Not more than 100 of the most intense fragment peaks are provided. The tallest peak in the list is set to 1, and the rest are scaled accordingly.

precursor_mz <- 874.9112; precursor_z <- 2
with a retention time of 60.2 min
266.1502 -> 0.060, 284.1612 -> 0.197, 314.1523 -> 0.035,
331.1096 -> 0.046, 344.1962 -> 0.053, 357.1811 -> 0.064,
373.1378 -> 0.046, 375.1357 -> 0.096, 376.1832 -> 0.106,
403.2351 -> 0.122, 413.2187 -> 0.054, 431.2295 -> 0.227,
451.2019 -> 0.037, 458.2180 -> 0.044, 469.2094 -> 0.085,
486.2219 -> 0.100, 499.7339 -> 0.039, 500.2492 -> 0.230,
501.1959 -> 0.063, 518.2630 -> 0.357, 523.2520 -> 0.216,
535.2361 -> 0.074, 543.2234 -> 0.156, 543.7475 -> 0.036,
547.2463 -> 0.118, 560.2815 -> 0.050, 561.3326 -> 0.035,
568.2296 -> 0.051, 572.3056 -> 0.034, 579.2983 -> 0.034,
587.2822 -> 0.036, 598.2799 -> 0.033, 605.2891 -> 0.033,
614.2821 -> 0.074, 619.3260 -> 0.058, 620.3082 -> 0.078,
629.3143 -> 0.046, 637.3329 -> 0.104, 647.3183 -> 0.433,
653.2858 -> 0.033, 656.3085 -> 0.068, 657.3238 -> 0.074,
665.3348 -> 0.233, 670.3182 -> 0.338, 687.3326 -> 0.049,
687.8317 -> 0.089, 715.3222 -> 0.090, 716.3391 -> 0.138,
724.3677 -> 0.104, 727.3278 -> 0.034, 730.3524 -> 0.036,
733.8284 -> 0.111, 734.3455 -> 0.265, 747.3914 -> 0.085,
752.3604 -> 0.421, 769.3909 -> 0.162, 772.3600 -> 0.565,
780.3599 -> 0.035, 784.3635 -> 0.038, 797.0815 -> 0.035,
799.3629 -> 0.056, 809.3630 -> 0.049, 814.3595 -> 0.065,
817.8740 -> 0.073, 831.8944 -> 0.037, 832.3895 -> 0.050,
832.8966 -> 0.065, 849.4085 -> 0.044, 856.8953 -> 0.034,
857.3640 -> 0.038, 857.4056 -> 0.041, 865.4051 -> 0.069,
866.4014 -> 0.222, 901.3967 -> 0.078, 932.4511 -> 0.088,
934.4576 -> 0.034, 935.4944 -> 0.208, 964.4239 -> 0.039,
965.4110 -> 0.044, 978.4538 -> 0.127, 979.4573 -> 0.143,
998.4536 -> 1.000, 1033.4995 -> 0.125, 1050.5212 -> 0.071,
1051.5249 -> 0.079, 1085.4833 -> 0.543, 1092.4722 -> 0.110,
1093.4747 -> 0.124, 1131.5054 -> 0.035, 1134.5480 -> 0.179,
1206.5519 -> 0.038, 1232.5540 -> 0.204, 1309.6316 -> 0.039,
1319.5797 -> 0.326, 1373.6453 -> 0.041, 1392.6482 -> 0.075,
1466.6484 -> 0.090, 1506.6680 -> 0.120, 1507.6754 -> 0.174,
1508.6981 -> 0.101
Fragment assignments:
y3 +DNK: 376.1832
y4 +F: 523.2520
y5 +F: 670.3182
y6 +V: 769.3909
y7 +Y: 932.4511
y8 +T: 1033.4995
y9 +T: 1134.5480
y12 +DEQ: 1506.6680
y13^2 +Q: 817.8740
b3 +IQD: 357.1811
b4 +E: 486.2219
b5 +Q: 614.2821
b6 +T: 715.3222
y5-17: 653.2858
y6-17: 752.3604
y7-17^2: 458.2180
y11-18: 1373.6453
y11-18^2: 687.3326
y13-17^2: 809.3630
parent-18^2: 865.4051
internal QDE: 373.1378
internal QDEQ: 501.1959
y11-18^2 iso1: 687.8317
y12 iso1: 1507.6754
Matches: {"IQDEQTTYVFFDNK at M+1": 0.90}
Molecular formula: C79H114N18O27; Backbone bonds with an ion: 11 of 13; Protein: Junctional adhesion molecule C (JAM3, Q9BX67); Position in protein: 70-83; Neutral mass: 1747.808 Da (M+1 peak); Residues the ladder does not order: D12-K14

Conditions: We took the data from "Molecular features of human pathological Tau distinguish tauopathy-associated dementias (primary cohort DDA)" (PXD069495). The specimen is from Homo sapiens. Conditions of this sample: material: cerebral cortex; clinical group: chronic traumatic encephalopathy; extract: sarkosyl-insoluble fraction. Cleaved with trypsin. The instrument was timsTOF Pro.